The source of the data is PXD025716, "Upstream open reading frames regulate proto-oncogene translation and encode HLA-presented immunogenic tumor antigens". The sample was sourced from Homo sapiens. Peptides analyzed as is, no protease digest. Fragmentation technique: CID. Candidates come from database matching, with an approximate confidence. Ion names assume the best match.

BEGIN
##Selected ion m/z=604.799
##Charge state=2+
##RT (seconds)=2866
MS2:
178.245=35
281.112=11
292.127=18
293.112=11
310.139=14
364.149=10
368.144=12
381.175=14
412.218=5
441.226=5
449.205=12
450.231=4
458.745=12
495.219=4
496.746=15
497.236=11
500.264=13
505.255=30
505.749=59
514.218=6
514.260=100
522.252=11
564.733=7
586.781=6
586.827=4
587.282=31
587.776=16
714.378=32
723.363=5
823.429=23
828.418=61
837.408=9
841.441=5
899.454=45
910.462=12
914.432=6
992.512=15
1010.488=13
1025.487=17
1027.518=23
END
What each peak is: 310.139 y2, 381.175 y3, 495.219 y4, 992.512 y8, 714.378 b6, 828.418 b7, 899.454 b8, 450.231 b8^2+, 1027.518 b9, 514.260 b9^2+, 292.127 y2-H2O, 293.112 y2-NH3, 364.149 y3-NH3, 441.226 b8-H2O^2+, 1010.488 b9-NH3, 505.255 b9-H2O^2+, 505.749 b9-NH3^2+
Ranked matches: {"SELDRINAQY": "99%"}
Matched intensity: 62%
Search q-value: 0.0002
From protein: HAUS augmin-like complex subunit 4 (HAUS4, Q9H6D7)
Measured neutral mass: 1207.583 Da